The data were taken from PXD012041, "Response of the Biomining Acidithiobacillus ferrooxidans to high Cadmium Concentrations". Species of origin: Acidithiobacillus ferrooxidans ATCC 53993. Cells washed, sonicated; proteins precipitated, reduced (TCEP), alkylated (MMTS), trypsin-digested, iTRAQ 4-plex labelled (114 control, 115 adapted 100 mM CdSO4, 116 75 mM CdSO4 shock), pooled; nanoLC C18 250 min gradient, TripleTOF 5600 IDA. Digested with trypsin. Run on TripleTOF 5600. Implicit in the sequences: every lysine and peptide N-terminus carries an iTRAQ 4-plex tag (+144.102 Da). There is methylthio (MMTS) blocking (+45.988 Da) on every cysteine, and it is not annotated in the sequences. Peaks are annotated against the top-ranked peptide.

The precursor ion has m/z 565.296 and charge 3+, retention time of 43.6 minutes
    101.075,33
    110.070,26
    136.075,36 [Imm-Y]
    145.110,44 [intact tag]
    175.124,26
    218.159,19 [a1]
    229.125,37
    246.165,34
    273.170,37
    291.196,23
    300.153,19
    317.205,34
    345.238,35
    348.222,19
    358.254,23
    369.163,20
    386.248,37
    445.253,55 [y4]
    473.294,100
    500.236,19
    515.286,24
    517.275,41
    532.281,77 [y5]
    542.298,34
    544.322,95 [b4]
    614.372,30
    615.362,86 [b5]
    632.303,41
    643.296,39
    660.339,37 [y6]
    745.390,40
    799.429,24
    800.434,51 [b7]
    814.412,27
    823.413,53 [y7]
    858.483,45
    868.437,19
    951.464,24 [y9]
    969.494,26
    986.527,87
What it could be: {"TVQAAQGAYQSAQAR": "secure"}
Chemical formula: C68[13C]3H116N23[15N]O24 | Explained intensity: 37% | Bond coverage: 8 of 14 | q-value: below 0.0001 | Protein match: Efflux RND transporter periplasmic adaptor subunit (DN052_03110, A0A2W1K588) | Residues: 142-156